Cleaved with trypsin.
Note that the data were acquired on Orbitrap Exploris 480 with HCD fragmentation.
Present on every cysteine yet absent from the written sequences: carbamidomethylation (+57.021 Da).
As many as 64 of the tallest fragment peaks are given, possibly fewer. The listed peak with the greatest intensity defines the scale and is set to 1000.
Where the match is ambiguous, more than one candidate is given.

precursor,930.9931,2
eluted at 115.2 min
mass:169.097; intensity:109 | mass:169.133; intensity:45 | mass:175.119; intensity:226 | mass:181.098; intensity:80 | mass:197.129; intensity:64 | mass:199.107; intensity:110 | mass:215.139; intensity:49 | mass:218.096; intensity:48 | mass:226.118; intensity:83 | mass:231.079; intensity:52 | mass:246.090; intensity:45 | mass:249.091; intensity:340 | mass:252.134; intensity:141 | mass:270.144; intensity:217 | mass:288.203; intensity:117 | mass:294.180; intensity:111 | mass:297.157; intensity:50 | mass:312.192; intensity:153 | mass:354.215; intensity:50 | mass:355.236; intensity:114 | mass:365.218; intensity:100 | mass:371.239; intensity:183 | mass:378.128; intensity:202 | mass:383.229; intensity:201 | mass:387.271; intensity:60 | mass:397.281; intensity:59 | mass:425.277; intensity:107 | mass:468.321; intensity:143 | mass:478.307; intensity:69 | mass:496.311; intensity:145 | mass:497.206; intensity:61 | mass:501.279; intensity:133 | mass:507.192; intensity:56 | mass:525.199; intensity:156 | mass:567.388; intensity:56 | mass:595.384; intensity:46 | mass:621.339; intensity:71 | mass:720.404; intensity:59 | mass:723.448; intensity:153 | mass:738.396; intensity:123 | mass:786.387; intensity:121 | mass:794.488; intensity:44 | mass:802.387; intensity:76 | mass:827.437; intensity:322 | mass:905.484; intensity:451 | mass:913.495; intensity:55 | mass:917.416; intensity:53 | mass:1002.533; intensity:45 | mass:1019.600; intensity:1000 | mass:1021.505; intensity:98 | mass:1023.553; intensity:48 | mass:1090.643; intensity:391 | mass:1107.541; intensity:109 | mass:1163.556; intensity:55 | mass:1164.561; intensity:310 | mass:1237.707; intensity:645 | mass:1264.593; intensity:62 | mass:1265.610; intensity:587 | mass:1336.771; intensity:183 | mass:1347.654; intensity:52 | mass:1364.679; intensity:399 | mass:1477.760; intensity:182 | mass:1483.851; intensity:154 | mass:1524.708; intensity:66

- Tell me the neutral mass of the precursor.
  Evaluating 2 × (m/z − 1.00728) gives 1859.972 Da.

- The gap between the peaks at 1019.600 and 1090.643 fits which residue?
  The difference is 71.043, which corresponds to alanine (A), residue mass 71.037.

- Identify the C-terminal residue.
  The residue is arginine (R).

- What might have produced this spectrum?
  M[+15.9949]TEFVFAPQAPVGVPVR
Conf.: 90%

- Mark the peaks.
  y(1): 175.119
y(3): 371.239
y(7): 723.448
y(8): 794.488
y(10): 1019.600
y(11): 1090.643
y(12): 1237.707
y(13): 1336.771
y(14): 1483.851
b(2): 249.091
b(3): 378.128
b(4): 525.199
y(3)-NH3: 354.215
b(2)-H2O: 231.079
b(4)-H2O: 507.192
a(4): 497.206
int(APQ): 297.157

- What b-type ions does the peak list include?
  b2, b3 and b4.

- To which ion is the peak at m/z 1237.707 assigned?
  The annotation at m/z 1237.707 is y(12), which stands for the last 12 residues (FAPQAPVGVPVR), charge 1+.